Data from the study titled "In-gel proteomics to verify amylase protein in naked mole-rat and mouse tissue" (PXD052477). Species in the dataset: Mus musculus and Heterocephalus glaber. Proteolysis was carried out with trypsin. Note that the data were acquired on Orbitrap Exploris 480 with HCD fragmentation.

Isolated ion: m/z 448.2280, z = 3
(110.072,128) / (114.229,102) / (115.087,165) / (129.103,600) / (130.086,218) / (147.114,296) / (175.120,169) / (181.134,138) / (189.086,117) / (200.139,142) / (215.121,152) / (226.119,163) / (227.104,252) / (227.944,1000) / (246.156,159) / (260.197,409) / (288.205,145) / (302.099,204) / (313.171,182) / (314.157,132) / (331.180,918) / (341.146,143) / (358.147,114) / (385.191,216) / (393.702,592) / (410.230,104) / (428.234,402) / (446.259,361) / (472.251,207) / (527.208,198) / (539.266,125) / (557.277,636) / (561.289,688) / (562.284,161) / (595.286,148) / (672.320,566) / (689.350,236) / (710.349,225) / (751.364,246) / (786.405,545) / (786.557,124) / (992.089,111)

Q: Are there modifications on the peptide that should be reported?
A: Negative.

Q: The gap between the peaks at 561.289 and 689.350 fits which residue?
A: A gap of 128.061 fits glutamine (Q), residue mass 128.059.

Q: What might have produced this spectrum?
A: KAMPEPQDGELK, probability 99%

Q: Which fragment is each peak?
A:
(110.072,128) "?" / (114.229,102) "?" / (115.087,165) "?" / (129.103,600) "y1-H2O" / (130.086,218) "y1-NH3" / (147.114,296) "y1" / (175.120,169) "?" / (181.134,138) "?" / (189.086,117) "?" / (200.139,142) "b2" / (215.121,152) "y4-NH3++" / (226.119,163) "internal PQ" / (227.104,252) "internal PE" / (227.944,1000) "?" / (246.156,159) "?" / (260.197,409) "y2" / (288.205,145) "?" / (302.099,204) "internal DGE" / (313.171,182) "b3-H2O" / (314.157,132) "b3-NH3" / (331.180,918) "b3" / (341.146,143) "internal PQD" / (358.147,114) "internal MPE" / (385.191,216) "y7-NH3++" / (393.702,592) "y7++" / (410.230,104) "b4-H2O" / (428.234,402) "b4" / (446.259,361) "y4" / (472.251,207) "?" / (527.208,198) "internal PQDGE" / (539.266,125) "b5-H2O" / (557.277,636) "b5" / (561.289,688) "y5" / (562.284,161) "?" / (595.286,148) "?" / (672.320,566) "y6-NH3" / (689.350,236) "y6" / (710.349,225) "?" / (751.364,246) "?" / (786.405,545) "y7" / (786.557,124) "?" / (992.089,111) "?"

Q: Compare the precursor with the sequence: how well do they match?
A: Computed m/z 448.2272, giving +1.7 ppm error.

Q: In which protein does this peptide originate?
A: Synaptic vesicle membrane protein VAT-1 homolog-like (Vat1l, Q80TB8, Mus musculus), residues 59 to 70; the same sequence is also encoded elsewhere (other genes: 1).

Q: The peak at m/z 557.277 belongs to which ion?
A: That peak, m/z 557.277, is b5: the first 5 residues (KAMPE), charge 1+.